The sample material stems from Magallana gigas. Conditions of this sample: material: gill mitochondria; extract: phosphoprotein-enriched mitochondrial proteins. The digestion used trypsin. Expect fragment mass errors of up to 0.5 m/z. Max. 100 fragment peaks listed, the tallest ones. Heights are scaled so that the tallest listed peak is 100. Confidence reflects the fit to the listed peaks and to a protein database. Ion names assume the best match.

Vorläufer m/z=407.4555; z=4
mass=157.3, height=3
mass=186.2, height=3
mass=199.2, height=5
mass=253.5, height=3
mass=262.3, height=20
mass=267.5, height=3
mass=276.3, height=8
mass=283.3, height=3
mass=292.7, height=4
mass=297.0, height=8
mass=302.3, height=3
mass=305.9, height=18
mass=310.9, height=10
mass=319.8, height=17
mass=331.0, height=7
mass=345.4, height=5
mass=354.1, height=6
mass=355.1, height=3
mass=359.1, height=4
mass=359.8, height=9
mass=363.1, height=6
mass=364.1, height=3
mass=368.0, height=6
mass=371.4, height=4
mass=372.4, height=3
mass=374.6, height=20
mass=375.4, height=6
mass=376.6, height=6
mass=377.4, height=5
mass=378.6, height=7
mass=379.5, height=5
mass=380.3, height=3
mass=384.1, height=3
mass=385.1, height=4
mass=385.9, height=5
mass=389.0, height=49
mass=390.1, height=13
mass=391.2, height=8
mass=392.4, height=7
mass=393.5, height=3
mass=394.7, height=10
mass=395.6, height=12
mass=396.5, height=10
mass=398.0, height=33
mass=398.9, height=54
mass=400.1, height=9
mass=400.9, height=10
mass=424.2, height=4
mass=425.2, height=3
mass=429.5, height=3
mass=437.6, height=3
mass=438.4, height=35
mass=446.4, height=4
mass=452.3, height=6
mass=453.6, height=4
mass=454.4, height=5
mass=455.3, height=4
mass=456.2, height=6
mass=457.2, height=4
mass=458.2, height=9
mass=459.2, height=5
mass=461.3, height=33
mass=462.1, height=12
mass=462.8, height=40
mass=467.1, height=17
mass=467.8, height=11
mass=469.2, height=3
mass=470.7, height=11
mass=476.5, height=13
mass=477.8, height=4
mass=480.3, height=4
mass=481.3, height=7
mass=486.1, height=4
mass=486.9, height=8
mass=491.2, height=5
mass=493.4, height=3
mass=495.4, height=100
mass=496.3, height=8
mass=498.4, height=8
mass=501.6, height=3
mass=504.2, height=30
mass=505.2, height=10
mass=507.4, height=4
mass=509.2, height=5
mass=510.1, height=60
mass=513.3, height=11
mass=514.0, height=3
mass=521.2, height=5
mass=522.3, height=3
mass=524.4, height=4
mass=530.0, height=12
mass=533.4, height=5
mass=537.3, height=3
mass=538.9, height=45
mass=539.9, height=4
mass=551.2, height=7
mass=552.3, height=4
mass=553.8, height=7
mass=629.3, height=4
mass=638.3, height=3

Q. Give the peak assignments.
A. 495.4 y8++ | 510.1 y13+++ | 389.0 y6++ | 538.9 y9++ | 438.4 y7++ | 319.8 b6++ | 476.5 y12+++ | 452.3 b4 | 638.3 b6

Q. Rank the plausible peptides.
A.
1) VTHNVSNVDKTC[+57.0215]PR (confidence 98%)

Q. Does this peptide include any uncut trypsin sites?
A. The sequence shows 1: after K10.

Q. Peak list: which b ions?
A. b4 and b6.

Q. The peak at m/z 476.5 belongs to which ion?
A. For m/z 476.5, the assignment is y12+++: the last 12 residues (HNVSNVDKTCPR), charge 3+.

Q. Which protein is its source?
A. E3 ubiquitin-protein ligase TRIM33 (CGI_10011327, K1QB30), residues 105 to 118; it is shared, with other genes numbering 4.